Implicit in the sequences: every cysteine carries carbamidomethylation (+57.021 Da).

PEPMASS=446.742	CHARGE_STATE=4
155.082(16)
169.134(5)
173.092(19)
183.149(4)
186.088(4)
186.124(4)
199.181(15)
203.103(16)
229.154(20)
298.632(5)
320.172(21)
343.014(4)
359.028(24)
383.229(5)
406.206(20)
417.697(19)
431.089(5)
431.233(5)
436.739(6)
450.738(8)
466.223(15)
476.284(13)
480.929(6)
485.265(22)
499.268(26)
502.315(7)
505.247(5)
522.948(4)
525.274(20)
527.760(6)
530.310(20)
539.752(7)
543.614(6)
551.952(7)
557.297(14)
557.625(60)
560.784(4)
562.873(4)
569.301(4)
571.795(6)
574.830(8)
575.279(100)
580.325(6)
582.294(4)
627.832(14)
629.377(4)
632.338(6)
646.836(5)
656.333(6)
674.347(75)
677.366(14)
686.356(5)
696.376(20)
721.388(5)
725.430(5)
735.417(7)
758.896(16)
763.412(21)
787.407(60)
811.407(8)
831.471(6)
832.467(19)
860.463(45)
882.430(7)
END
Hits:
* LPGYIRTTAHVSREPS (0.99)
Mods: none | Chemical formula: C78H126N24O24 | Explained intensity: 46% | Taxon: Mus musculus
Annotated peaks: {"203.103": "y2", "575.279": "y5", "674.347": "y6", "811.407": "y7", "406.206": "y7(2+)", "677.366": "y12(2+)", "758.896": "y13(2+)", "787.407": "y14(2+)", "525.274": "y14(3+)", "557.625": "y15(3+)", "431.233": "b4", "656.333": "y6-H2O", "183.149": "a2", "155.082": "internal PG", "173.092": "internal TA"}

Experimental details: Undigested sample; no protease applied. Instrument for these spectra: Q Exactive.